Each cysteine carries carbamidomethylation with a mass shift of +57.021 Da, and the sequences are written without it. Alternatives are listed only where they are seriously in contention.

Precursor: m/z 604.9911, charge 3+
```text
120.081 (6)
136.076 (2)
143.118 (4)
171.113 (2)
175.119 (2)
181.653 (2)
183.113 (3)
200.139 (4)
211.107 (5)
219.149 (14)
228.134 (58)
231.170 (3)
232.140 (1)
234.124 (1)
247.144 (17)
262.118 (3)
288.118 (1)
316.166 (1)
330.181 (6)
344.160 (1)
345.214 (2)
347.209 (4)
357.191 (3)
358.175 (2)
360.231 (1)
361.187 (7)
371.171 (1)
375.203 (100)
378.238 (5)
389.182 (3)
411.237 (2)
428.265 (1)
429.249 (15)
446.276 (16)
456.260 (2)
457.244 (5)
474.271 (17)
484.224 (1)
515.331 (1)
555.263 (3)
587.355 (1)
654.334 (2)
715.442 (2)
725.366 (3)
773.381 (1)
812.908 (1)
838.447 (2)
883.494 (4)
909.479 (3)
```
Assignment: QVTDAYLLALAVAHDGR
Conf.: 99%
Next best: none
Molecular formula: C80H129N23O25 | Monoisotopic mass: 1811.9530 Da | Cleavages seen: 9 of 16 | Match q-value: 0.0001 | Observed mass: 1811.951 Da | Residues whose order the peaks leave open: Q1-V2, T3-L8, H14-D15
Peak labels: 175.119 is y1; 232.140 is y2; 484.224 is y4; 555.263 is y5; 654.334 is y6; 725.366 is y7; 838.447 is y8; 909.479 is y9; 228.134 is b2; 211.107 is b2-NH3; 773.381 is b7-H2O; 200.139 is a2; 288.118 is internal-TDA; 136.076 is immonium Y

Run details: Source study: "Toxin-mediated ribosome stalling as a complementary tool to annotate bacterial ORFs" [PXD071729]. The sample is from Mycobacterium tuberculosis H37Rv. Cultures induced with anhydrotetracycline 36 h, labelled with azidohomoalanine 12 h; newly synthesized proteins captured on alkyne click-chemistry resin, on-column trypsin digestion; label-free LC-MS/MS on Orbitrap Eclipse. For digestion, trypsin was used. Instrument of acquisition: Orbitrap Eclipse.